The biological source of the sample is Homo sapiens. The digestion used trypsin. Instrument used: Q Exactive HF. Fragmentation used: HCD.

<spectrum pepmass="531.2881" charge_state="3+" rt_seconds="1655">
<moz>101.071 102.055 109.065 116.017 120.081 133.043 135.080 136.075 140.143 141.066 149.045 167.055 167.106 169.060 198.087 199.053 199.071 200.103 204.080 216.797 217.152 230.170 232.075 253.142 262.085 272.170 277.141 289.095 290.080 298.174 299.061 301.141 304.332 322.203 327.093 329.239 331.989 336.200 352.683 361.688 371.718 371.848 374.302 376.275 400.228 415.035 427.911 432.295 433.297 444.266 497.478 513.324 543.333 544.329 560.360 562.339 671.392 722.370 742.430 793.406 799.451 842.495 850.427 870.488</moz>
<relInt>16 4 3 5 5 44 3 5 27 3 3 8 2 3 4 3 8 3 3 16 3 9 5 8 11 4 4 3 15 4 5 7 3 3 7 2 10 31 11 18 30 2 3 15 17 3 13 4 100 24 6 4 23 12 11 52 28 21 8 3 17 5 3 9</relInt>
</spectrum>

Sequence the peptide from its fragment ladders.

For the precursor at m/z 531.2881 in charge state 3+, the neutral mass is 1590.842 Da.

y series, read from the C-terminus, beginning at water plus a proton (19.018):
y1 376.275: +357.257 = K(+229.16)
y2 433.297: +57.022 = G
y3 562.339: +129.042 = E
y4 722.370: +160.031 = C(+57.02)
y5 793.406: +71.036 = A
y6 850.427: +57.021 = G
Gap between the last y ion and the whole peptide (MH+): 741.42 = a gap of unknown composition

We read the b series from the N-terminus, starting from a proton (1.007):
b1 329.239: +328.232 = V with the terminal +229.16
b2 444.266: +115.027 = D
b3 543.333: +99.067 = V
b4 671.392: +128.059 = Q
b5 742.430: +71.038 = A
b6 799.451: +57.021 = G
b7 870.488: +71.037 = A

Calculated mass 1590.844 Da; matched peptide (+229.16)-VDVQAGAC(+57.02)EGK(+229.16).

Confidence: 0.99
Peak assignments: y2 433.297 | y3 562.339 | imm(C(cam)) 133.043 | b4 671.392 | b2 444.266 | b3 543.333 | y4 722.370 | y4^2 361.688 | b6 799.451 | imm(Q) 101.071 | y1 376.275 | internal C(+57.02)E 290.080 | y3-H2O 544.329 | y4-H2O^2 352.683 | internal C(+57.02)E-CO 262.085 | b7 870.488 | whole tag 230.170 | b5 742.430 | internal AC(+57.02) 232.075 | a7 842.495 | imm(E) 102.055 | internal QA 200.103 | y5 793.406 | y6 850.427 | internal GAC(+57.02) 289.095 | internal AC(+57.02)-CO 204.080 | y2^2 217.152 | b1 329.239